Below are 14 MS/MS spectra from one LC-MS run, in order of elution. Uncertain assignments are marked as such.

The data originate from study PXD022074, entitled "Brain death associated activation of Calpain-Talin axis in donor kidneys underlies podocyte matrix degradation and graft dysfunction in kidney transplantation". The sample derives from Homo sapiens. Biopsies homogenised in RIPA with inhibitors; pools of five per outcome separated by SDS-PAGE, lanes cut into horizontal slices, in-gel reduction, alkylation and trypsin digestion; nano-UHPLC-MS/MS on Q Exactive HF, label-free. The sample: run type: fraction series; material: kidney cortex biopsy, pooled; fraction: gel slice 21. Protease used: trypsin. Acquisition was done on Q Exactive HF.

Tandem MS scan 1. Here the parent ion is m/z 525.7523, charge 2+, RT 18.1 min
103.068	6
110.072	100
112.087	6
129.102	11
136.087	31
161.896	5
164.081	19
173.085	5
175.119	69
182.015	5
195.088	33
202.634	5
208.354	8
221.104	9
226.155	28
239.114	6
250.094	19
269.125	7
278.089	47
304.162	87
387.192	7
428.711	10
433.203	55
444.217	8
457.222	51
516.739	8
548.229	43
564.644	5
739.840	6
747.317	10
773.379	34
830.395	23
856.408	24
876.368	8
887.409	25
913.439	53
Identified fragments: immonium H = 110.072, immonium R-NH3 = 112.087, a1 = 136.087, b1 = 164.081, y1 = 175.119, b2 = 221.104, internal PK = 226.155, y2 = 304.162, y6²⁺ = 387.192, y3 = 433.203, y8²⁺ = 444.217, parent-H2O²⁺ = 516.739, y4 = 548.229, y6 = 773.379, y7 = 830.395, b8 = 876.368, y8 = 887.409
Rank 1: [Delta:H(2)C(2)]-HGGPKDEER
Confidence in the match: favoured
Alternatives: none found

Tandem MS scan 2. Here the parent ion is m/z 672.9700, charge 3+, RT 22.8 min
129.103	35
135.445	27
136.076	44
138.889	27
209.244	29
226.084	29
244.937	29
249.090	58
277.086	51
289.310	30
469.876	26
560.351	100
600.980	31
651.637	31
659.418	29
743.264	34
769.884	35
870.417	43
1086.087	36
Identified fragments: y1-H2O = 129.103, immonium Y = 136.076, a2 = 249.090, b2 = 277.086, y4 = 560.351, y12²⁺ = 769.884, y14²⁺ = 870.417
Rank 1: M[Oxidation]ESNLYQDQSEDKREK with an M+1 precursor
Confidence in the match: uncertain
Alternatives: none found

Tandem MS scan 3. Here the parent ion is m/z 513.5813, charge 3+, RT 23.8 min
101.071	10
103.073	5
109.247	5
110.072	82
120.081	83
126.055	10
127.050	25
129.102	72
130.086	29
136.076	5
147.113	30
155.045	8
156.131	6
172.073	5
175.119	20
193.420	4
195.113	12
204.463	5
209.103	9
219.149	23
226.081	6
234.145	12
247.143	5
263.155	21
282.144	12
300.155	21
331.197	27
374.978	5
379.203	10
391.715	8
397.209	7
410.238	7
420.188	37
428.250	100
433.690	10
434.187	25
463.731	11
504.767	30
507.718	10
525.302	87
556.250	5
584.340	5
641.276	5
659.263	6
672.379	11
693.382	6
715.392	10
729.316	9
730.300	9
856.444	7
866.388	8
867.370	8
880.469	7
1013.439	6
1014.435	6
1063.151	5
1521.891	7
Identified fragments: immonium H = 110.072, immonium F = 120.081, y1-H2O = 129.102, y1-NH3 = 130.086, y1 = 147.113, b2-NH3 = 155.045, b2 = 172.073, internal PP = 195.113, internal AH = 209.103, y2 = 234.145, y5²⁺ = 263.155, internal PPS = 282.144, y3 = 331.197, y4-H2O = 410.238, y4 = 428.250, b8²⁺ = 434.187, b9²⁺ = 507.718, y5 = 525.302, b10²⁺ = 556.250, b6 = 659.263, y6 = 672.379, b7 = 730.300, b8 = 867.370, y8 = 880.469, b9 = 1014.435
Rank 1: GNQ[Deamidated]DKDAHFPPPSK
Confidence in the match: favoured
Alternatives: GN[Deamidated]QDKDAHFPPPSK, outside chance
Protein: OCIA domain-containing protein 2 (OCIAD2, Q56VL3)

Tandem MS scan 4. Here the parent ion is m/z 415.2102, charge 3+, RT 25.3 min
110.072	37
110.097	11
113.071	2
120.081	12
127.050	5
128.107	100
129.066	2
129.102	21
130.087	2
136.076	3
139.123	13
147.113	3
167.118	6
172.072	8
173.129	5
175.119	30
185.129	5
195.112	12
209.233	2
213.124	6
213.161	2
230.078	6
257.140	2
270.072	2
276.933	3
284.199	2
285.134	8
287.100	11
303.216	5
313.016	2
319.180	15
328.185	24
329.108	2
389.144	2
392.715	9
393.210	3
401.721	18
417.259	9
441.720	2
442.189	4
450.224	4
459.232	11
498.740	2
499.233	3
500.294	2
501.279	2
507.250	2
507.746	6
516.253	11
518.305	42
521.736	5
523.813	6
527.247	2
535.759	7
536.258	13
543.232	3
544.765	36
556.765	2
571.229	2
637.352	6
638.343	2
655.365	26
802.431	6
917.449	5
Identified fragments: immonium H = 110.072, immonium F = 120.081, a1 = 128.107, internal GN = 172.072, y1 = 175.119, a2 = 185.129, b2-H2O = 195.112, b2 = 213.124, internal ND = 230.078, internal FH-CO = 257.140, internal FH = 285.134, internal GND = 287.100, y2 = 303.216, y5-H2O²⁺ = 319.180, y5²⁺ = 328.185, y6-H2O²⁺ = 392.715, y6-NH3²⁺ = 393.210, y6²⁺ = 401.721, y3 = 417.259, b4 = 442.189, y7-H2O²⁺ = 450.224, y7²⁺ = 459.232, y4-H2O = 500.294, y4-NH3 = 501.279, y8-H2O²⁺ = 507.250, y8-NH3²⁺ = 507.746, y8²⁺ = 516.253, y4 = 518.305, y9-H2O²⁺ = 535.759, y9-NH3²⁺ = 536.258, y9²⁺ = 544.765, y5-H2O = 637.352, y5-NH3 = 638.343, y5 = 655.365, y6 = 802.431, y7 = 917.449
Rank 1: [Acetyl]-LGNDFHTNKR
Confidence in the match: probable
Alternatives: none found
Protein: Small ribosomal subunit protein eS17 (RPS17, P08708)

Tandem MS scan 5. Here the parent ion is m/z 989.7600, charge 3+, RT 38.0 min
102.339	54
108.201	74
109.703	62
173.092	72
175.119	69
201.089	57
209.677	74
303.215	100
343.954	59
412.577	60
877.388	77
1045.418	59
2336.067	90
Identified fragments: a2 = 173.092, y1 = 175.119, b2 = 201.089, y2 = 303.215, y7 = 877.388, b17²⁺ = 1045.418
Rank 1: AEDEEETTFRM[Oxidation]ESNLYQDQSEDKR with an M+1 precursor
Confidence in the match: uncertain
Alternatives: none found

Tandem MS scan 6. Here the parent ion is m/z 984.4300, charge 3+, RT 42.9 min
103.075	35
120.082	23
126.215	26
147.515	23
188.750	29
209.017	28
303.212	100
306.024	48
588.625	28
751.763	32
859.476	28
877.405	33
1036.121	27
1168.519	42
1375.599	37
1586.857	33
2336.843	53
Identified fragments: immonium F = 120.082, y2 = 303.212, y7 = 877.405, y9 = 1168.519, y22²⁺ = 1375.599
Rank 1: AEDEEETTFRMESNLYQDQSEDKR with an M+1 precursor
Confidence in the match: uncertain
Alternatives: none found

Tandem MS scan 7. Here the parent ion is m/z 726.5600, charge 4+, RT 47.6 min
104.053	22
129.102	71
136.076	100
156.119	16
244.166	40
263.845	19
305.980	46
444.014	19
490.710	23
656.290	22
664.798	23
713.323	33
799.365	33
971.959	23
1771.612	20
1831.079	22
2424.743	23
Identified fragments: immonium M = 104.053, y1-H2O = 129.102, immonium Y = 136.076, y2 = 244.166, b10-NH3²⁺ = 656.290, b10²⁺ = 664.798, b11²⁺ = 713.323, y7 = 799.365
Rank 1: KYNMRVEDYEPYPDDGMGYGDYPK with an M+1 precursor
Confidence in the match: uncertain
Alternatives: none found

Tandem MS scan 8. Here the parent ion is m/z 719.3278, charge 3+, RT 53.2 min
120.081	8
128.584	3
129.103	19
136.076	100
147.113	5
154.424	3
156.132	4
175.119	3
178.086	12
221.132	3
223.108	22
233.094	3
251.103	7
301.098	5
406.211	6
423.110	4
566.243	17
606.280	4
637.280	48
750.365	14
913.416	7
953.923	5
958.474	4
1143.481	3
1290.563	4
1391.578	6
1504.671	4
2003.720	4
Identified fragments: immonium F = 120.081, y1-H2O = 129.103, immonium Y = 136.076, y1 = 147.113, a2 = 223.108, b2-H2O = 233.094, b2 = 251.103, y3 = 406.211, y4 = 566.243, y5 = 637.280, y6 = 750.365, y9 = 1143.481, y10 = 1290.563, y12 = 1504.671
Rank 1: YSTN[Deamidated]GKITFDDYIAC[Carbamidomethyl]C[Carbamidomethyl]VK
Confidence in the match: probable
Alternatives: none found
Protein: Sorcin (SRI, P30626)

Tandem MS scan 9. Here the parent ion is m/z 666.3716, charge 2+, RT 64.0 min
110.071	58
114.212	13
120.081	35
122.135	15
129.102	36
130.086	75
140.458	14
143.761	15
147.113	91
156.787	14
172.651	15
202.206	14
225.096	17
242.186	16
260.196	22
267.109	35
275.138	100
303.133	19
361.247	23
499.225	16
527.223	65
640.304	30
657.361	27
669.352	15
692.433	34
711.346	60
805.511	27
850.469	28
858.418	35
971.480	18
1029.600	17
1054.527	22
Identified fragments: immonium H = 110.071, immonium F = 120.081, y1-H2O = 129.102, y1-NH3 = 130.086, y1 = 147.113, internal SH = 225.096, y2-H2O = 242.186, y2 = 260.196, a2 = 275.138, b2 = 303.133, y3 = 361.247, a4 = 499.225, b4 = 527.223, b5 = 640.304, parent-H2O²⁺ = 657.361, y6 = 692.433, b6 = 711.346, y7 = 805.511, b7 = 858.418, b8 = 971.480, y9 = 1029.600, b9-H2O = 1054.527
Rank 1: [Delta:H(2)C(2)]-EFSHIAFLTIK
Confidence in the match: probable
Alternatives: none found
Protein: Lysosomal protective protein (CTSA, P10619)

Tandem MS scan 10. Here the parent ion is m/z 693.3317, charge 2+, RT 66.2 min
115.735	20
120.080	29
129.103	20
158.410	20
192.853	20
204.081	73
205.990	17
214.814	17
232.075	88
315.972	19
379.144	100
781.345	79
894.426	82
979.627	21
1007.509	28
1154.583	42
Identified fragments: immonium F = 120.080, a2 = 204.081, b2 = 232.075, b3 = 379.144, y6 = 781.345, y7 = 894.426, y8 = 1007.509, y9 = 1154.583
Rank 1: C[Carbamidomethyl]AFLLFC[Carbamidomethyl]MAPR
Confidence in the match: probable
Alternatives: none found
Protein: Receptor expression-enhancing protein 6 (REEP6, Q96HR9)

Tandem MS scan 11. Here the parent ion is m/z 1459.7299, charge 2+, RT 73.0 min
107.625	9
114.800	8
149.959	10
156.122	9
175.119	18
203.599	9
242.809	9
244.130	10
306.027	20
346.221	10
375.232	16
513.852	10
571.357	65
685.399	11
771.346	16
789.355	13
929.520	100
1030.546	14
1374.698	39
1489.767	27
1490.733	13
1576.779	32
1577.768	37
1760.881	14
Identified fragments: y1 = 175.119, b3 = 244.130, y3 = 375.232, y5 = 571.357, y6 = 685.399, b8-H2O = 771.346, b8 = 789.355, y8 = 929.520, y12 = 1374.698, y13 = 1489.767, y14 = 1576.779, y16 = 1760.881
Rank 1: SGVISDTELQQALSN[Deamidated]GTWTPFNPVTVR
Confidence in the match: probable
Alternatives: none found
Protein: Programmed cell death protein 6 (PDCD6, O75340)

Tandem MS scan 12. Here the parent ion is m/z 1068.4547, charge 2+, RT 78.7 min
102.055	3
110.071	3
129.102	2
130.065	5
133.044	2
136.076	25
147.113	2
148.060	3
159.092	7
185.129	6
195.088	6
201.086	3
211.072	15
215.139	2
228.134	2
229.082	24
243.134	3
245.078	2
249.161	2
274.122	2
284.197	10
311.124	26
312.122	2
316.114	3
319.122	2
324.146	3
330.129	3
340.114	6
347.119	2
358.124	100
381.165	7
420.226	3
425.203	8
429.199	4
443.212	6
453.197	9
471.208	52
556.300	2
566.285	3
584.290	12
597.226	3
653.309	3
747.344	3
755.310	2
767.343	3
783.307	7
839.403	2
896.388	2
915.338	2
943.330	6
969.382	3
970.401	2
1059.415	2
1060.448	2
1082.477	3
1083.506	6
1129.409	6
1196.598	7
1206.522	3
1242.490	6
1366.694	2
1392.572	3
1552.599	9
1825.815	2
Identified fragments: immonium E = 102.055, immonium H = 110.071, immonium C(cam) = 133.044, immonium Y = 136.076, y1 = 148.060, immonium W = 159.092, internal GH = 195.088, a2 = 201.086, b2-H2O = 211.072, internal EL-CO = 215.139, b2 = 229.082, internal EL = 243.134, internal DE = 245.078, internal LC[Carbamidomethyl] = 274.122, y2 = 311.124, internal C[Carbamidomethyl]W-CO = 319.122, internal HW = 324.146, a3 = 330.129, b3-H2O = 340.114, internal C[Carbamidomethyl]W = 347.119, b3 = 358.124, internal GHW = 381.165, a4 = 443.212, b4-H2O = 453.197, b4 = 471.208, a5 = 556.300, b5-H2O = 566.285, b5 = 584.290, y5 = 747.344, y10 = 1206.522, y11 = 1392.572, y12 = 1552.599
Rank 1: [Acetyl]-ADELLC[Carbamidomethyl]WEDSAGHWLYE
Confidence in the match: probable
Alternatives: none found
Protein: Nucleoside diphosphate kinase 3 (NME3, Q13232)

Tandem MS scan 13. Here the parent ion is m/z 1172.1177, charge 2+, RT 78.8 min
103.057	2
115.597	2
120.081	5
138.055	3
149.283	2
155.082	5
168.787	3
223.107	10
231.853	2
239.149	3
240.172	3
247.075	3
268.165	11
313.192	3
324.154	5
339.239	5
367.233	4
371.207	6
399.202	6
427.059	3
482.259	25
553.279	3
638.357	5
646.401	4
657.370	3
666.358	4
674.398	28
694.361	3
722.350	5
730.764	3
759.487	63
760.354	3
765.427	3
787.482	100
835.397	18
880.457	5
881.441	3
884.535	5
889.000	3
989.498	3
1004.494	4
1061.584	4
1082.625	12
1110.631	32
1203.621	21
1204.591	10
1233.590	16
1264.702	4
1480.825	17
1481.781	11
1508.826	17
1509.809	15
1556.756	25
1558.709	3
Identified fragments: immonium F = 120.081, internal PG = 155.082, y2 = 223.107, b2-NH3 = 239.149, internal DM = 247.075, internal PGI = 268.165, internal PPE = 324.154, internal PGIV = 367.233, internal PGPF = 399.202, internal PGIVD = 482.259, internal PGPFPG = 553.279, a6 = 646.401, b6-NH3 = 657.370, b6 = 674.398, a7 = 759.487, b7 = 787.482, y8 = 835.397, b8 = 884.535, b10 = 1110.631, y12 = 1233.590, b12 = 1264.702, a14 = 1480.825, b14 = 1508.826, y15 = 1556.756
Rank 1: VRGTLFLPPEPGPFPGIVDMFG
Confidence in the match: probable
Alternatives: none found

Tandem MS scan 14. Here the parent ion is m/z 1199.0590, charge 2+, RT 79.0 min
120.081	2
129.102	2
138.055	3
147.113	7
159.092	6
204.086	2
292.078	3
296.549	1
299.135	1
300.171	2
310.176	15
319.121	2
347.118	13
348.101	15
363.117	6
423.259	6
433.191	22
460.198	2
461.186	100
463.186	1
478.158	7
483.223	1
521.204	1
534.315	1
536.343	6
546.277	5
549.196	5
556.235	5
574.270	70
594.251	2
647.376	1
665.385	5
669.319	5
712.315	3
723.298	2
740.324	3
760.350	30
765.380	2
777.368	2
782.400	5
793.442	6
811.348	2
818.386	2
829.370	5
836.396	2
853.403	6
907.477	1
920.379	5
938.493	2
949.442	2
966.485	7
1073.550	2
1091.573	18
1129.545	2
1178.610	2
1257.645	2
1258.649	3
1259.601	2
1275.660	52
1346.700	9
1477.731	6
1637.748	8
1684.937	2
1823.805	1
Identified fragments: immonium F = 120.081, y1-H2O = 129.102, y1 = 147.113, immonium W = 159.092, internal C[Carbamidomethyl]M = 292.078, internal PSN = 299.135, internal LW = 300.171, y2 = 310.176, internal WC[Carbamidomethyl]-CO = 319.121, internal WC[Carbamidomethyl] = 347.118, b3 = 348.101, internal C[Carbamidomethyl]MA = 363.117, y3 = 423.259, a4 = 433.191, internal LWC[Carbamidomethyl] = 460.198, b4 = 461.186, internal WC[Carbamidomethyl]M = 478.158, internal PSPSN = 483.223, y4 = 536.343, a5 = 546.277, internal WC[Carbamidomethyl]MA = 549.196, internal PSNGAE = 556.235, b5 = 574.270, y5-H2O = 647.376, y5 = 665.385, b6 = 760.350, y7 = 793.442, y8 = 907.477, b7 = 920.379, y10-H2O = 1073.550, y10 = 1091.573, y11 = 1178.610, y12-H2O = 1257.645, y12 = 1275.660, y13 = 1346.700, y14 = 1477.731, y15 = 1637.748
Rank 1: C[Pyro-carbamidomethyl]GFLLWC[Carbamidomethyl]MAPSPSNGAELLYK
Confidence in the match: favoured
Alternatives: none found